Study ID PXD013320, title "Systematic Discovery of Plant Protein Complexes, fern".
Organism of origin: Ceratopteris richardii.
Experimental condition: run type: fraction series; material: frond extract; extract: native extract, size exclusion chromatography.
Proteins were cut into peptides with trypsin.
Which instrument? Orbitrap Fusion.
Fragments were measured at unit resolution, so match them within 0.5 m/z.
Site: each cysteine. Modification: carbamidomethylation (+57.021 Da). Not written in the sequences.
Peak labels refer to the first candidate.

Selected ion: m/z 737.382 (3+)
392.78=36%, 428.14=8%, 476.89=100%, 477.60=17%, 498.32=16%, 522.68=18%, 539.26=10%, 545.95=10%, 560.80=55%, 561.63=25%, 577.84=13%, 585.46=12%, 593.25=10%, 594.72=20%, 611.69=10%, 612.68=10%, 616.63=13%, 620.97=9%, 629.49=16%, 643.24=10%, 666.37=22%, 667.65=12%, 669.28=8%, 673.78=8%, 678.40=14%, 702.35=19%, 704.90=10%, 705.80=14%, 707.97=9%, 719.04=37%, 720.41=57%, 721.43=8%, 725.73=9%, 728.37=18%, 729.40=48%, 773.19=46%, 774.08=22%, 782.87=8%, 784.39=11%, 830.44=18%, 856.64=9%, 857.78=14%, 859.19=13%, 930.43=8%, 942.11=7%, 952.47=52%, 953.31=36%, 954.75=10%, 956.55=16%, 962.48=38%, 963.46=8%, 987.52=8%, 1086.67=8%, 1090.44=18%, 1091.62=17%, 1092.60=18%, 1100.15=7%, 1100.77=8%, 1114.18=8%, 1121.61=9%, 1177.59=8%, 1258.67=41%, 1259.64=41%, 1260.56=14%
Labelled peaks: 392.78 = y8^2, 428.14 = y9^2, 476.89 = y10^2, 498.32 = b5, 545.95 = b11^2, 560.80 = y12^2, 585.46 = b12-H2O^2, 594.72 = b12^2, 620.97 = b13-H2O^2, 666.37 = b7, 678.40 = b14^2, 704.90 = b15-H2O^2, 773.19 = y16^2, 784.39 = y8, 952.47 = y10, 953.31 = y10 M+1, 1090.44 = b11, 1258.67 = b13
Call: EVAPTPAPPTEPAPAPAAPTAEK [90%]
PTMs: none; Theoretical neutral mass: 2209.1267 Da; Share of listed intensity explained: 42%; Backbone bonds with an ion: 7 of 22; Measured neutral mass: 2209.124 Da; Stretches of unproven order: E1-T5, P6-A7, P8-E11, P16-K23